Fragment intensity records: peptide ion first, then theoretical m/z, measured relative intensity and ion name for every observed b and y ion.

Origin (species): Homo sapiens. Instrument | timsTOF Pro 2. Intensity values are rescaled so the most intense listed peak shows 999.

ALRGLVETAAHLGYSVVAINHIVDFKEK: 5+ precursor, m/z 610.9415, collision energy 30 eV
- 276.16 (335) = y4^2
- 333.68 (329) = y5^2
- 341.23 (172) = b3
- 398.25 (179) = b4
- 404.25 (213) = y3
- 508.28 (430) = y8^2
- 511.34 (333) = b5
- 551.32 (403) = y4
- 560.32 (999) = b11^2
- 565.30 (220) = y9^2
- 610.40 (224) = b6
- 616.86 (260) = b12^2
- 621.85 (480) = y10^2
- 645.37 (265) = b13^2
- 657.36 (840) = y11^2
- 666.35 (213) = y5
- 706.90 (818) = y12^2
- 726.90 (279) = b14^2
- 739.45 (240) = b7
- 756.43 (263) = y13^2
- 765.41 (227) = y6
- 770.42 (315) = b15^2
- 799.95 (313) = y14^2
- 819.95 (100) = b16^2
- 840.49 (202) = b8
- 869.49 (165) = b17^2
- 878.50 (165) = y7
- 881.48 (369) = y15^2
- 909.99 (215) = y16^2
- 911.53 (150) = b9
- 961.55 (242) = b19^2
- 966.53 (136) = y17^2
- 982.57 (156) = b10
- 1015.56 (138) = y8
- 1018.57 (247) = b20^2
- 1035.06 (204) = y18^2
- 1119.63 (61) = b11
- 1129.60 (102) = y9
- 1143.64 (59) = b22^2
- 1270.68 (150) = y23^2

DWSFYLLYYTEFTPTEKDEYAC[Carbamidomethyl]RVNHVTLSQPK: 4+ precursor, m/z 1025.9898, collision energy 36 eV
- 302.11 (848) = b2
- 389.15 (597) = b3
- 536.21 (503) = b4
- 699.28 (158) = b5
- 812.36 (611) = b6
- 925.45 (999) = b7
- 1088.51 (331) = b8
- 1237.11 (668) = y21^2
- 1251.57 (259) = b9
- 1425.69 (474) = y24^2

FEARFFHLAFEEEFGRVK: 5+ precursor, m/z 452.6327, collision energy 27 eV
- 459.30 (573) = y4
- 468.23 (392) = b7^2
- 524.77 (749) = b8^2
- 560.29 (681) = b9^2
- 570.79 (999) = y9^2
- 606.37 (431) = y5
- 651.32 (261) = b5
- 698.35 (579) = b11^2
- 735.41 (601) = y6
- 798.39 (590) = b6
- 864.46 (324) = y7
- 935.45 (392) = b7
- 993.50 (307) = y8

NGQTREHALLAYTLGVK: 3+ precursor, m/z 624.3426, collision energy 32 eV
- 246.18 (125) = y2
- 300.13 (85) = b3
- 303.20 (257) = y3
- 340.70 (74) = y6^2
- 343.66 (10) = b6^2
- 401.18 (29) = b4
- 412.19 (745) = b7^2
- 416.29 (77) = y4
- 432.76 (88) = y8^2
- 447.71 (201) = b8^2
- 504.25 (999) = b9^2
- 517.33 (182) = y5
- 524.82 (144) = y10^2
- 557.28 (58) = b5
- 560.80 (436) = b10^2
- 593.35 (143) = y11^2
- 596.32 (380) = b11^2
- 677.85 (90) = b12^2
- 680.40 (306) = y6
- 686.32 (182) = b6
- 728.37 (217) = b13^2
- 735.92 (97) = y13^2
- 751.43 (697) = y7
- 784.91 (44) = b14^2
- 786.45 (196) = y14^2
- 813.42 (112) = b15^2
- 823.38 (147) = b7
- 850.48 (128) = y15^2
- 862.96 (120) = b16^2
- 864.52 (720) = y8
- 878.99 (130) = y16^2
- 894.42 (160) = b8
- 977.60 (384) = y9
- 1007.50 (132) = b9
- 1048.64 (93) = y10
- 1120.59 (66) = b10
- 1191.62 (70) = b11
- 1314.74 (22) = y12
- 1354.69 (9) = b12
- 1455.73 (35) = b13

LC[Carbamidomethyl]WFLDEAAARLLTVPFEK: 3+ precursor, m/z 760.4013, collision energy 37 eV
- 274.12 (770) = b2
- 276.16 (134) = y2
- 423.22 (69) = y3
- 460.20 (265) = b3
- 520.28 (908) = y4
- 551.83 (71) = y9^2
- 587.35 (92) = y10^2
- 607.27 (266) = b4
- 619.34 (38) = y5
- 622.87 (47) = y11^2
- 658.39 (65) = y12^2
- 667.32 (51) = b11^2
- 720.35 (54) = b5
- 720.39 (135) = y6
- 722.91 (259) = y13^2
- 723.86 (43) = b12^2
- 780.41 (72) = b13^2
- 780.43 (515) = y14^2
- 830.93 (52) = b14^2
- 833.48 (28) = y7
- 835.38 (54) = b6
- 836.97 (680) = y15^2
- 880.46 (106) = b15^2
- 910.50 (999) = y16^2
- 928.99 (46) = b16^2
- 946.56 (48) = y8
- 964.42 (61) = b7
- 1003.54 (303) = y17^2
- 1035.46 (11) = b8
- 1067.05 (32) = b18^2
- 1083.56 (163) = y18^2
- 1102.66 (26) = y9
- 1106.50 (22) = b9
- 1173.70 (67) = y10
- 1244.74 (57) = y11
- 1315.77 (30) = y12
- 1333.64 (35) = b11
- 1444.82 (33) = y13
- 1559.80 (30) = b13
- 1559.84 (24) = y14
- 1660.85 (5) = b14
- 1672.93 (14) = y15